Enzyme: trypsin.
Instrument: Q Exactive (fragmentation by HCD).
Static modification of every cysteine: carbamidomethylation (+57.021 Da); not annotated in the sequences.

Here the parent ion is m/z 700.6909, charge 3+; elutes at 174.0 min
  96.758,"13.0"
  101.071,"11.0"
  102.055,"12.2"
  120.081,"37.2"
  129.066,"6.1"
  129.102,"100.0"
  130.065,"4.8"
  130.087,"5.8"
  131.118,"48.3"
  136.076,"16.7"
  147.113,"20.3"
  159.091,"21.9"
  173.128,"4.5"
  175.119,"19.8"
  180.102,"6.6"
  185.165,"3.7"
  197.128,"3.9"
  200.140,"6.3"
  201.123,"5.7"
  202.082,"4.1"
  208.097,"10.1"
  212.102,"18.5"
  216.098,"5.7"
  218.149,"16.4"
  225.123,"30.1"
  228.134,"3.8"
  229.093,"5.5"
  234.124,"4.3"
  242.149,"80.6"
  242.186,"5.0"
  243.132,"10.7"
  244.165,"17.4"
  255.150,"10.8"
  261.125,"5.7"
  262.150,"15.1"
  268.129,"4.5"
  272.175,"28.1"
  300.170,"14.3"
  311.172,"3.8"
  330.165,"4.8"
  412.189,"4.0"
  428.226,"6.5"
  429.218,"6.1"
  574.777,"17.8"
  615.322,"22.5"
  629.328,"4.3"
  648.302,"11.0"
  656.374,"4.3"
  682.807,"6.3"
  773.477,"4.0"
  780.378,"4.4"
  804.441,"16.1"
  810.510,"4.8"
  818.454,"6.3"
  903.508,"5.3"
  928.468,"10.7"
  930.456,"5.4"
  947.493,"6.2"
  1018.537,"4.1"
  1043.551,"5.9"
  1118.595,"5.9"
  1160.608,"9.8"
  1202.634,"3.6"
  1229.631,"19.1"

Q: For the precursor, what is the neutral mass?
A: 2099.051 Da, found by subtracting 1.00728 from the m/z and multiplying the difference by 3.

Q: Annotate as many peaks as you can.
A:
- 147.11: y1
- 218.15: y2
- 818.45: y7
- 947.49: y8
- 1018.54: y9
- 1229.63: y11
- 615.32: y11^2
- 780.38: y14^2
- 242.15: b2
- 428.23: b3
- 129.10: y1-H2O
- 130.09: y1-NH3
- 200.14: y2-H2O
- 201.12: y2-NH3
- 225.12: b2-NH3
- 330.17: internal LES
- 101.07: immonium Q
- 102.06: immonium E
- 159.09: immonium W

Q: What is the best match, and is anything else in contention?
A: IQWLESNPNAETEELKAK
Certainty: almost certain, 99%

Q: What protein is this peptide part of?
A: Endoplasmic reticulum chaperone BIP (TRIADDRAFT_63625, B3RNC0, Trichoplax adhaerens), residues 603 to 620.

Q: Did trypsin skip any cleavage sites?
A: 1, on the C-terminal side of K16.

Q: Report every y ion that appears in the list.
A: y1, y2, y7, y8, y9, y11 and y14.

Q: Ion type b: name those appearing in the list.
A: b2 and b3.